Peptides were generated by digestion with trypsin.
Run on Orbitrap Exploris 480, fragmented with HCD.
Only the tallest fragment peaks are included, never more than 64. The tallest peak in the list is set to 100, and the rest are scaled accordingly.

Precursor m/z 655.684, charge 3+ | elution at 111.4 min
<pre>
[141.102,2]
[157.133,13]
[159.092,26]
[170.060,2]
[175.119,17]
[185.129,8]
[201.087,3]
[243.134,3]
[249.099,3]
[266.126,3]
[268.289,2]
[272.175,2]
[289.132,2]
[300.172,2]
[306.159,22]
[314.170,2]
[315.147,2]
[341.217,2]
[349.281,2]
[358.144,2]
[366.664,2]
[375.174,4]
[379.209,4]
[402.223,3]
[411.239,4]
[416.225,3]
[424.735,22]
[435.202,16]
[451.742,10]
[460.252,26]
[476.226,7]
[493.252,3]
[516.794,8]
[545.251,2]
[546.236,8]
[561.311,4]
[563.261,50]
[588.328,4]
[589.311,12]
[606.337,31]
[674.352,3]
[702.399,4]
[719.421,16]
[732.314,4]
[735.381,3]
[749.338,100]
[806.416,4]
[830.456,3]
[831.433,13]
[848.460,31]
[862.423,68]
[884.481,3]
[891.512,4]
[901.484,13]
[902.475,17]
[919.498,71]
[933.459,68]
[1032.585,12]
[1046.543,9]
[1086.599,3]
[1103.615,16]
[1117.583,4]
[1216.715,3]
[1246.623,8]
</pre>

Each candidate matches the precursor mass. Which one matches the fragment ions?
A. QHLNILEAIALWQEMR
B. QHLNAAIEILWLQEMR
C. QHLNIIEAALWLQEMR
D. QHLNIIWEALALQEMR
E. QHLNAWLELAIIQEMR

Candidate A: QHLNILEAIALWQEMR.

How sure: almost certain
Ion assignments:
157.13,int(AI-CO)
159.09,immonium W
175.12,y1
185.13,int(AI)
201.09,int(EA)
243.13,int(LE)
249.10,b2-NH3
266.13,b2
272.18,int(LW-CO)
289.13,y2-NH3
300.17,int(LW)
306.16,y2
314.17,int(LEA)
315.15,int(WQ)
341.22,int(LNI)
366.66,y5-NH3^2
375.17,y5^2
379.21,b3
416.23,b7-NH3^2
424.74,b7^2
435.20,y3
451.74,b8-NH3^2
460.25,b8^2
476.23,b4-NH3
493.25,b4
516.79,b9^2
545.25,y4-H2O
546.24,y4-NH3
563.26,y4
588.33,b5-H2O
589.31,b5-NH3
606.34,b5
702.40,b6-NH3
719.42,b6
732.31,y5-NH3
749.34,y5
831.43,b7-NH3
848.46,b7
862.42,y6
901.48,b8-H2O
902.48,b8-NH3
919.50,b8
933.46,y7
1032.59,b9
1046.54,y8
1086.60,b10-NH3
1103.62,b10
1117.58,y9
1216.72,b11
1246.62,y10